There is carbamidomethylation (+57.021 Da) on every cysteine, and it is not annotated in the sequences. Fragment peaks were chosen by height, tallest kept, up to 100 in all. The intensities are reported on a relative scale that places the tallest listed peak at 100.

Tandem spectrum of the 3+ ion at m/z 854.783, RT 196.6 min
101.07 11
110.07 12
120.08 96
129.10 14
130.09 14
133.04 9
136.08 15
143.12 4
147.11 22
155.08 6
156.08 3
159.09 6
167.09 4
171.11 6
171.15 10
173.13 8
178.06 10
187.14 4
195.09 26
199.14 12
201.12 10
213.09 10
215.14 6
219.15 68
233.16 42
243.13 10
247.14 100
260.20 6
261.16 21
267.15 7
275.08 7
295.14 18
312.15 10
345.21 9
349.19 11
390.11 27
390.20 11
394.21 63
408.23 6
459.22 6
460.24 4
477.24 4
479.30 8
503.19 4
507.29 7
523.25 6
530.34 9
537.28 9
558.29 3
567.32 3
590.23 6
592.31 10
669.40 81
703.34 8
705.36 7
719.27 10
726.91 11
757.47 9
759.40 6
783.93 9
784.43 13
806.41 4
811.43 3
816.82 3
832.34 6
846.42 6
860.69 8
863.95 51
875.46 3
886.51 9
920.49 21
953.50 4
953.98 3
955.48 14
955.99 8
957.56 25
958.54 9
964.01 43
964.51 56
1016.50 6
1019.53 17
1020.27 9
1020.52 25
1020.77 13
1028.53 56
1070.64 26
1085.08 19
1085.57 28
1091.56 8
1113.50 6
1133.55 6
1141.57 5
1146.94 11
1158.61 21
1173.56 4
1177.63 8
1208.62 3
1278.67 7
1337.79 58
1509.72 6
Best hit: VFFIESICNDPGIIAENIRQVK (0.99)
PTMs: only the fixed ones
Elemental formula: C115H184N30O34S
Calculated mass: 2561.3312 Da
Matched intensity: 75%
Backbone bonds with an ion: 15 of 21
Taxon: Homo sapiens
Order taken from the database: V1-F2, P11-I13, N17-I18, R19-V21
Peaks accounted for: 101.07 is Imm-Q | 120.08 is Imm-F | 129.10 is y_1-H2O+ | 130.09 is y_1-NH3+ | 133.04 is Imm-C(cam) | 143.12 is internal GI-CO | 147.11 is y_1+ | 155.08 is internal PG | 171.11 is internal GI | 173.13 is internal SI-CO | 201.12 is internal SI | 213.09 is internal DP | 215.14 is internal IE-CO | 219.15 is a_2+ | 233.16 is internal FI-CO | 243.13 is internal IE | 247.14 is b_2+ | 261.16 is internal FI | 267.15 is internal FF-CO | 275.08 is internal CN | 295.14 is internal FF | 390.11 is internal CND | 390.20 is internal FIE | 394.21 is b_3+ | 408.23 is internal FFI | 479.30 is a_4+ | 503.19 is internal ICND | 507.29 is b_4+ | 530.34 is y_4+ | 537.28 is internal FFIE | 669.40 is y_12++ | 705.36 is b_6-H2O+ | 726.91 is y_13++ | 757.47 is y_6+ | 783.93 is y_14++ | 784.43 is y_14++ 13C | 863.95 is y_15++ | 886.51 is y_7+ | 920.49 is y_16++ | 957.56 is y_8+ | 964.01 is y_17++ | 964.51 is y_17++ 13C | 1019.53 is y_18-H2O++ | 1028.53 is y_18++ | 1070.64 is y_9+ | 1085.08 is y_19++ | 1085.57 is y_19++ 13C | 1158.61 is y_20++ | 1208.62 is b_21++ | 1337.79 is y_12+

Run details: Sampled organism(s): Homo sapiens. Experimental condition: method: Q Exactive, LC-MS/MS. Proteins were digested with trypsin. Ion dissociation was performed by HCD.